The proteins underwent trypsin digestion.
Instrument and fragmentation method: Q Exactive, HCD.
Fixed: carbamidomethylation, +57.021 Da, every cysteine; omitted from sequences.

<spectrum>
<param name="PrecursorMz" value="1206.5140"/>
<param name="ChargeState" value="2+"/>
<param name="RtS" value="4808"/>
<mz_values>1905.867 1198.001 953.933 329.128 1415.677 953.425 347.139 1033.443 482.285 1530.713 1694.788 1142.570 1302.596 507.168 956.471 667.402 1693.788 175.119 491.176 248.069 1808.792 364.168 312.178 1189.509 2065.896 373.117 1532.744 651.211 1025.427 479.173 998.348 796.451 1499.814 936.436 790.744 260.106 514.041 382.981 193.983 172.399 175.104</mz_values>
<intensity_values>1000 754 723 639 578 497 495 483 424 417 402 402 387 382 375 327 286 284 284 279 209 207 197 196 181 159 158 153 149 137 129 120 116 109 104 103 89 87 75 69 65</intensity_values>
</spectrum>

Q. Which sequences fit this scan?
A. CSVCPDYDLCSVCEGKGLHR [0.99]

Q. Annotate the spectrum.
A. 175.12: y1 | 248.07: b2 | 260.11: internal VC | 312.18: y2 | 329.13: b3-H2O | 347.14: b3 | 373.12: internal CPD | 479.17: a4 | 482.29: y4 | 491.18: internal PDYD | 507.17: b4 | 667.40: y6 | 796.45: y7 | 953.43: y16 2+ | 953.93: y16 2+ M+1 | 956.47: y8 | 1033.44: y17 2+ | 1142.57: y10 | 1198.00: prec-NH3 2+ | 1302.60: y11 | 1415.68: y12 | 1530.71: y13 | 1693.79: y14 | 1694.79: y14 M+1 | 1808.79: y15 | 1905.87: y16 | 2065.90: y17

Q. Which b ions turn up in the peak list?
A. b2, b3 and b4.

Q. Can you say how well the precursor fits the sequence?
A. m/z calculated: 1206.5136. Resulting error: +0.3 ppm.

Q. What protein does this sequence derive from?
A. Sequestosome-1 (SQSTM1, Q13501), residues 142 to 161.

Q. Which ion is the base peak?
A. The peak at m/z 1905.867 comes from y16, that is, the last 16 residues (PDYDLCSVCEGKGLHR), charge 1+.